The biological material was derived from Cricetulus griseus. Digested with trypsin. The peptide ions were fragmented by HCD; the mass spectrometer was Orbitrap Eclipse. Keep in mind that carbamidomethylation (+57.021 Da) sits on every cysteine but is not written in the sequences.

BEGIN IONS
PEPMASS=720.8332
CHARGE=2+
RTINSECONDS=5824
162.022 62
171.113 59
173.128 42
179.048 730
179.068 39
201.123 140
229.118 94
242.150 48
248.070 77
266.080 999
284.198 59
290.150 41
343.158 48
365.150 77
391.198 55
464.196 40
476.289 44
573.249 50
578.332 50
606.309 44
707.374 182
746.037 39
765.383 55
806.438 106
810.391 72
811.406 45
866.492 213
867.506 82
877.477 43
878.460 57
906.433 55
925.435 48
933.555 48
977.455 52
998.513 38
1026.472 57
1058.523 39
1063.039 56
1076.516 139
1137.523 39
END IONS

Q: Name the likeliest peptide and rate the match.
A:
* GILGYTEDQVVSC (99%)

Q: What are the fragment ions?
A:
171.11,b2
179.05,y1
248.07,y2-H2O
266.08,y2
284.20,b3
343.16,DQV internal
365.15,y3
977.46,b9
1076.52,b10

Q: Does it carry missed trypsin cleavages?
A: Zero.

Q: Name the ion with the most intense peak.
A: m/z 266.080 corresponds to y2, i.e. the last 2 residues (SC), charge 1+.

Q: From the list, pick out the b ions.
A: b2, b3, b9 and b10.